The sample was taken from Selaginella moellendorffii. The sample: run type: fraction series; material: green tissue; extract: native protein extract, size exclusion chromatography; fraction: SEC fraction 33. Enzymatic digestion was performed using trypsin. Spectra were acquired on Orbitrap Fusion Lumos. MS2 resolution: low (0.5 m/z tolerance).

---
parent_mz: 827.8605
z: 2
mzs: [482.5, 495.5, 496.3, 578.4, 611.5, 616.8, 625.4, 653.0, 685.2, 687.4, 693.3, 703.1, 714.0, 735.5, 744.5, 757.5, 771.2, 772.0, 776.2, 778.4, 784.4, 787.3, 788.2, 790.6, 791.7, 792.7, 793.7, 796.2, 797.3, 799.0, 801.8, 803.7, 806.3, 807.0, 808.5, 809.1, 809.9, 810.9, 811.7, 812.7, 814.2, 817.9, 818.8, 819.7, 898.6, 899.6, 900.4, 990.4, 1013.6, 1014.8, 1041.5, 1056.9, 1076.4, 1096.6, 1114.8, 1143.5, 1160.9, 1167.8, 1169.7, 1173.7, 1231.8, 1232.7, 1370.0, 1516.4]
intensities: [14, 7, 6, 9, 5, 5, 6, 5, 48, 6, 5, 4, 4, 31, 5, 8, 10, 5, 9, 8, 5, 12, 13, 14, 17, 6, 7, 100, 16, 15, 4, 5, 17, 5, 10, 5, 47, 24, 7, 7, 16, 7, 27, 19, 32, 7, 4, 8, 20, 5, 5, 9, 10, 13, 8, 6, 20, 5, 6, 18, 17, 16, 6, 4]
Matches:
* NATHAM(+15.99)DSTVEGSYR: 0.99
PTMs: oxidation on M6
Elemental formula: C66H103N21O27S
Monoisotopic mass: 1653.7053 Da
Precursor error: +0.7 ppm
Explained intensity: 33%
Protein match: Uncharacterized protein (SELMODRAFT_428388, D8T2M9)
Residues: 176-190
Observed mass: 1653.706 Da
Annotation: 482.5 = y4; 495.5 = b5; 611.5 = y5; 625.4 = b6-NH3; 685.2 = y12^2; 735.5 = y13^2; 757.5 = b7; 771.2 = y14^2; 793.7 = y7-H2O; 818.8 = prec-H2O^2; 898.6 = y8; 899.6 = y8 M+1; 1013.6 = y9; 1173.7 = b11; 1231.8 = y11; 1232.7 = y11 M+1